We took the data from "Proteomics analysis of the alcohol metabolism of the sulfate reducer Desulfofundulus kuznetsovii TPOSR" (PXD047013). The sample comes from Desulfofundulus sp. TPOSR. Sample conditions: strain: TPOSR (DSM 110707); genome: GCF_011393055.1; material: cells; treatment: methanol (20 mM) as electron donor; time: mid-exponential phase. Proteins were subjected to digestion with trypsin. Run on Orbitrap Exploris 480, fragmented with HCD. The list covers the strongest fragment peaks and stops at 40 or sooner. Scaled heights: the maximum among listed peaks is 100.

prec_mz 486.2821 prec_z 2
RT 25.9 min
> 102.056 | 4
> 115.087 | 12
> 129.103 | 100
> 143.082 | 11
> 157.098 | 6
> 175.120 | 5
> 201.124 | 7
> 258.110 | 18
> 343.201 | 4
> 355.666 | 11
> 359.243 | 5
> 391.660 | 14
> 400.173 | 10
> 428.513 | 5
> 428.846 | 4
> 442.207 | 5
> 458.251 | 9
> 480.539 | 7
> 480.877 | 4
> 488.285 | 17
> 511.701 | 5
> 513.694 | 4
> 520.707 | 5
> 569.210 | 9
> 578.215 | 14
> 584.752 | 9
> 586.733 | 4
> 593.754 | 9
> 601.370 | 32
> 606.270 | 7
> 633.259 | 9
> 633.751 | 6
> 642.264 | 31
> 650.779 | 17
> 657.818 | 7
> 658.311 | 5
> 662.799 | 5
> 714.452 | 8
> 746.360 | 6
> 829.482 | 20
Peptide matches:
1. AADIIEAIR, almost certain
Modifications: none
Precursor mass error: +5.0 ppm
Explained intensity: 28%
Backbone bonds with an ion: 6 of 8
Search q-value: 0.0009
Cleavage: one end was not made by the enzyme
Explained peaks:
- 175.120: y1
- 359.243: y3
- 488.285: y4
- 601.370: y5
- 714.452: y6
- 829.482: y7
- 143.082: b2
- 258.110: b3
- 115.087: a2
- 102.056: immonium E